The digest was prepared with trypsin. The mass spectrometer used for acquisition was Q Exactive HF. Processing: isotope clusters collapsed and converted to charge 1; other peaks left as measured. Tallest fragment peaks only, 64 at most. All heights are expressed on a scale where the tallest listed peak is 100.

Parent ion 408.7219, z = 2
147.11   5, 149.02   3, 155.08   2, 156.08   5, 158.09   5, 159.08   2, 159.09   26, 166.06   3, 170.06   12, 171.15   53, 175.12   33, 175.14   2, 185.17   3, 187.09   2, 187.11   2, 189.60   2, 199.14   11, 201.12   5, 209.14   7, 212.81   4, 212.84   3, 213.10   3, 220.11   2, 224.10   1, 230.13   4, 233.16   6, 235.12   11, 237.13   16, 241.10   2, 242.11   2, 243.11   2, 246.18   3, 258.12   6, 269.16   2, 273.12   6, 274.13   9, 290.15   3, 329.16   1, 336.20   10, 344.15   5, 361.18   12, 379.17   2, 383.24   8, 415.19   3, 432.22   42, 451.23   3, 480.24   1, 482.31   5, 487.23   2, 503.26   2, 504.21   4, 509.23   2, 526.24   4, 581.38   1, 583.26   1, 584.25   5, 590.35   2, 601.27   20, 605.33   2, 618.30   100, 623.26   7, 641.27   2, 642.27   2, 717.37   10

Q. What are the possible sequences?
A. VVWAADR (0.99)

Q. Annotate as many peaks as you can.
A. {"618.30": "y(5)", "171.15": "a(2)", "432.22": "y(4)", "175.12": "y(1)", "159.09": "imm(W)", "601.27": "y(5)-NH3", "361.18": "y(3)", "199.14": "b(2)", "717.37": "y(6)", "258.12": "int(WA)", "273.12": "y(2)-NH3", "344.15": "y(3)-NH3", "158.09": "y(1)-NH3", "230.13": "int(WA-CO)", "290.15": "y(2)", "415.19": "y(4)-NH3"}

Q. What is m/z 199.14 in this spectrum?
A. Ion: b(2). m/z: 199.14. Corresponds to the first 2 residues (VV), charge 1+.

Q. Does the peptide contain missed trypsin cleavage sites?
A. None present.